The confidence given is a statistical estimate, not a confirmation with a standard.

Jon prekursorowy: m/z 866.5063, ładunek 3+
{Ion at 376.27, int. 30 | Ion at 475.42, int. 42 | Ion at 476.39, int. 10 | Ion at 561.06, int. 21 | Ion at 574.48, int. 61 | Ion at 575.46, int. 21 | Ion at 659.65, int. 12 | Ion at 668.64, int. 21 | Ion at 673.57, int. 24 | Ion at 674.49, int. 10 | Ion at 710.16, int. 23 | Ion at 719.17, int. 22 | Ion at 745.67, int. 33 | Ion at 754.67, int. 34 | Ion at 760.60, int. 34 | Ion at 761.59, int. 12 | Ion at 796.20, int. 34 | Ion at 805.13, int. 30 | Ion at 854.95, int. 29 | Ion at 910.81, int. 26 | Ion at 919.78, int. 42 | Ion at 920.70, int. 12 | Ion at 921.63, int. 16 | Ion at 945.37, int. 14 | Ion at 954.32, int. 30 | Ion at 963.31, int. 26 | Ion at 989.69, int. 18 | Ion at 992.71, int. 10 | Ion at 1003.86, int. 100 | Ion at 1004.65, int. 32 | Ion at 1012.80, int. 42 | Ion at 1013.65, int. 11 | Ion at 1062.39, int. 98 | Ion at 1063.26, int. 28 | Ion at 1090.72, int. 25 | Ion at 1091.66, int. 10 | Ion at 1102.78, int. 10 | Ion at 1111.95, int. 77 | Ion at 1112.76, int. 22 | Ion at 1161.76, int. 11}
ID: (tmt)-TLLQHVAQSQTATQTSVVVK(tmt) (99%)
Mods: a TMT 6/10/11-plex tag on the N-terminus and a TMT 6/10/11-plex tag on K20; Chemical formula: C108[13C]8H199N29[15N]2O35; Calculated monoisotopic mass: 2596.4954 Da; Error: +0.6 ppm; Bonds covered: 12 of 19; Protein match: BRCA2-interacting transcriptional repressor EMSY (EMSY, Q7Z589); Location: 868-887
Interpreted peaks:
{Ion at 376.27, int. 30 [y1] | Ion at 475.42, int. 42 [y2] | Ion at 476.39, int. 10 [y2 M+1] | Ion at 561.06, int. 21 [b8^2] | Ion at 574.48, int. 61 [y3] | Ion at 575.46, int. 21 [y3 M+1] | Ion at 659.65, int. 12 [b10-H2O^2] | Ion at 668.64, int. 21 [b10^2] | Ion at 673.57, int. 24 [y4] | Ion at 674.49, int. 10 [y4 M+1] | Ion at 710.16, int. 23 [b11-H2O^2] | Ion at 719.17, int. 22 [b11^2 or y18^3] | Ion at 745.67, int. 33 [b12-H2O^2] | Ion at 754.67, int. 34 [b12^2] | Ion at 760.60, int. 34 [y5] | Ion at 761.59, int. 12 [y5 M+1] | Ion at 796.20, int. 34 [b13-H2O^2] | Ion at 805.13, int. 30 [b13^2] | Ion at 854.95, int. 29 [unknown] | Ion at 910.81, int. 26 [unknown] | Ion at 919.78, int. 42 [b15^2] | Ion at 920.70, int. 12 [unknown] | Ion at 921.63, int. 16 [b6] | Ion at 945.37, int. 14 [unknown] | Ion at 954.32, int. 30 [unknown] | Ion at 963.31, int. 26 [b16^2] | Ion at 989.69, int. 18 [y7] | Ion at 992.71, int. 10 [b7] | Ion at 1003.86, int. 100 [unknown] | Ion at 1004.65, int. 32 [unknown] | Ion at 1012.80, int. 42 [b17^2] | Ion at 1013.65, int. 11 [unknown] | Ion at 1062.39, int. 98 [b18^2] | Ion at 1063.26, int. 28 [unknown] | Ion at 1090.72, int. 25 [y8] | Ion at 1091.66, int. 10 [y8 M+1] | Ion at 1102.78, int. 10 [b19-H2O^2 or b8-H2O] | Ion at 1111.95, int. 77 [b19^2] | Ion at 1112.76, int. 22 [unknown] | Ion at 1161.76, int. 11 [y9]}

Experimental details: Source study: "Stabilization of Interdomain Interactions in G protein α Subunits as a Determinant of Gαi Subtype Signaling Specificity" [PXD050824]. The sample was obtained from Homo sapiens. Proteolysis: trypsin. The measurements used Orbitrap Fusion as the mass spectrometer and CID for fragmentation. Fragment tolerance: 0.5 m/z.